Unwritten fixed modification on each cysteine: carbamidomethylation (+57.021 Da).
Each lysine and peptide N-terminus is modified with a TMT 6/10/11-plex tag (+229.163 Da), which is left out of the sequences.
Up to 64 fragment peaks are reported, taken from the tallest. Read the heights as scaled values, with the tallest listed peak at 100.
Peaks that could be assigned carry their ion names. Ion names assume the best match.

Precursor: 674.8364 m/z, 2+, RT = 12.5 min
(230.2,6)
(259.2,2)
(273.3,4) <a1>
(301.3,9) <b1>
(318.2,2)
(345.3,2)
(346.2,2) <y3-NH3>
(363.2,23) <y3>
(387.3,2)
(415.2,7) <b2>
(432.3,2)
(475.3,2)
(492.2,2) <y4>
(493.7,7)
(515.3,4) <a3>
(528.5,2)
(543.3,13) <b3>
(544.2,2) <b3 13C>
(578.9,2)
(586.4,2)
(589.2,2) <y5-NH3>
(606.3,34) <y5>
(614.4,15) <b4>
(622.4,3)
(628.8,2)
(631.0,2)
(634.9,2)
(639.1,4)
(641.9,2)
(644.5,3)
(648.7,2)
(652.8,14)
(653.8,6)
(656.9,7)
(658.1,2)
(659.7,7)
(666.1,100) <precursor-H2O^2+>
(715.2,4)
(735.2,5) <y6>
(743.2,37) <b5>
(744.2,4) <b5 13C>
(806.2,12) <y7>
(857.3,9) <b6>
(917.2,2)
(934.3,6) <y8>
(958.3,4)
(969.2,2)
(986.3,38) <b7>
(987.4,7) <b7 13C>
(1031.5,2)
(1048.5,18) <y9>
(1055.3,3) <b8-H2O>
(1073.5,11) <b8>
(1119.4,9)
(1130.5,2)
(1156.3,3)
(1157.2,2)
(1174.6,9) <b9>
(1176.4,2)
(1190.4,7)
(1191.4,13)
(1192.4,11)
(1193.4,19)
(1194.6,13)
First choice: ANQAENESTR, 99%
Mods: only the fixed ones
Molecular formula: C50[13C]4H90N17[15N]O22
Mass error: +0.1 ppm
Bonds covered: 9 of 9
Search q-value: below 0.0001
Species: Mus musculus
Observed mass: 1347.658 Da
Stretches of unproven order: none

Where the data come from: Taxon: Mus musculus. The enzyme used for digestion was trypsin. Method used for fragmentation: CID. MS2 resolution: low (0.5 m/z tolerance).